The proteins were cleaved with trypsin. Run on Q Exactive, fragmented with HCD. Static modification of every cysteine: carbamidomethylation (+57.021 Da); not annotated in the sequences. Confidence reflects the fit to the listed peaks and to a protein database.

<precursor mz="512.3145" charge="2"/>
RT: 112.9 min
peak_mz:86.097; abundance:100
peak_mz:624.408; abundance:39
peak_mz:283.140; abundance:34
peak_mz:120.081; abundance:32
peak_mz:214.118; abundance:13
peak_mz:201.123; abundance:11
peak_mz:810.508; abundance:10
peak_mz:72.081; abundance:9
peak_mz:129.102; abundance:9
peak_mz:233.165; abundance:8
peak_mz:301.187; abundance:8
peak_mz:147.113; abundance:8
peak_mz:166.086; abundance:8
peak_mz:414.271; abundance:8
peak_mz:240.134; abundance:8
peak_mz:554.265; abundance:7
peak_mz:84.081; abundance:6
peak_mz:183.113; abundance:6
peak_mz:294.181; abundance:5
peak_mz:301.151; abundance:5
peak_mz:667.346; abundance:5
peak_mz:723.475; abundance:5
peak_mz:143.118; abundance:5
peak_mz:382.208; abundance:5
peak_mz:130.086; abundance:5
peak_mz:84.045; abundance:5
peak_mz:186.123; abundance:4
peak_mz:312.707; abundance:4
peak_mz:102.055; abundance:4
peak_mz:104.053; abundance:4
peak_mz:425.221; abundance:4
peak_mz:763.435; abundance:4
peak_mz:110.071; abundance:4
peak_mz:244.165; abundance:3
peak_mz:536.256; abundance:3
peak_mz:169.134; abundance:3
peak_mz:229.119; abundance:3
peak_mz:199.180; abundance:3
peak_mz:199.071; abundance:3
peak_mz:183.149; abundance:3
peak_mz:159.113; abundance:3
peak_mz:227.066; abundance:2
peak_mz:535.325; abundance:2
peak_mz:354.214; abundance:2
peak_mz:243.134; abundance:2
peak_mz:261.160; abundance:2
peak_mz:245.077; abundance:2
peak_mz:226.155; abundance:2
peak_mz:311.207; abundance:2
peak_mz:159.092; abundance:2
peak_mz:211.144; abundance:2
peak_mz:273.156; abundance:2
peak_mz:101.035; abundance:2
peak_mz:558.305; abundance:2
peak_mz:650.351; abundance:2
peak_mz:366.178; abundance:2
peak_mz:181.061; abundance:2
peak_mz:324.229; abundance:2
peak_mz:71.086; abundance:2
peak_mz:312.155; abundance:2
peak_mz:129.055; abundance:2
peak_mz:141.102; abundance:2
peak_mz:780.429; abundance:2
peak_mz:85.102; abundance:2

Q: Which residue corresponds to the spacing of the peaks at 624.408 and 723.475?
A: The match is valine (V): gap 99.067, residue mass 99.068.

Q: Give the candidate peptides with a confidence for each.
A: {"[Carbamyl]-GLSVPILGPK": "good"}

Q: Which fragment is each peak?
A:
72.081  imm. V
84.081  imm. K-NH3
86.097  imm. L/I
101.035  b1
129.102  y1-H2O
130.086  y1-NH3
147.113  y1
183.113  internal LS-H2O
183.149  internal PI-CO
186.123  a2
201.123  internal LS
211.144  internal PI
214.118  b2
226.155  y2-H2O
244.165  y2
273.156  a3
283.140  b3-H2O
301.151  b3
301.187  y3
312.707  y6^2+
324.229  internal PIL
382.208  b4-H2O
414.271  y4
624.408  y6
723.475  y7
810.508  y8

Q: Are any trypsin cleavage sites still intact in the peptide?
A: No missed sites.